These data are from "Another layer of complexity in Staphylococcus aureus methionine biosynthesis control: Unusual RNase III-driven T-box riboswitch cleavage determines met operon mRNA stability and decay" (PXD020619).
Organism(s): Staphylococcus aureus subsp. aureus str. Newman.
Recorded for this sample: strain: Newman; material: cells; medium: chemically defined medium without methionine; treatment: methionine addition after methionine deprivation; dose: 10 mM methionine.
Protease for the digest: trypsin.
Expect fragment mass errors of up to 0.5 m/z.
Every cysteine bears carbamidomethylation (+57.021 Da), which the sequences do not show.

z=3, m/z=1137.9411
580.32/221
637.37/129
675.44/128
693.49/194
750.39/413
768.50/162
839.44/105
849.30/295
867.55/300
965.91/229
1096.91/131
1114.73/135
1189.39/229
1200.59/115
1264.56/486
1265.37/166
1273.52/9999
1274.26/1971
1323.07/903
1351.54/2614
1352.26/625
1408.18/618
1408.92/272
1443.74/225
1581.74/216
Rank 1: SYFEALGVPAGQVYPIAYEKDAIELIADKIK
Match confidence: 0.90
Formula: C160H247N35O47; Monoisotopic mass: 3410.8014 Da; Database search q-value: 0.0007; Source protein: Uncharacterized protein (NWMN_1746, A0A0H3KHB9); Position in protein: 73-103; Taxon: Staphylococcus aureus; Precursor neutral mass: 3410.801 Da
Labelled peaks:
580.32/221 [b(5)-18]
637.37/129 [?]
675.44/128 [?]
693.49/194 [?]
750.39/413 [b(7)-18]
768.50/162 [?]
839.44/105 [?]
849.30/295 [?]
867.55/300 [b(8)]
965.91/229 [y(17)^2]
1096.91/131 [?]
1114.73/135 [?]
1189.39/229 [y(21)^2]
1200.59/115 [?]
1264.56/486 [?]
1265.37/166 [?]
1273.52/9999 [y(23)^2]
1274.26/1971 [?]
1323.07/903 [y(24)^2]
1351.54/2614 [y(25)^2]
1352.26/625 [?]
1408.18/618 [y(26)^2]
1408.92/272 [?]
1443.74/225 [y(27)^2]
1581.74/216 [y(29)^2]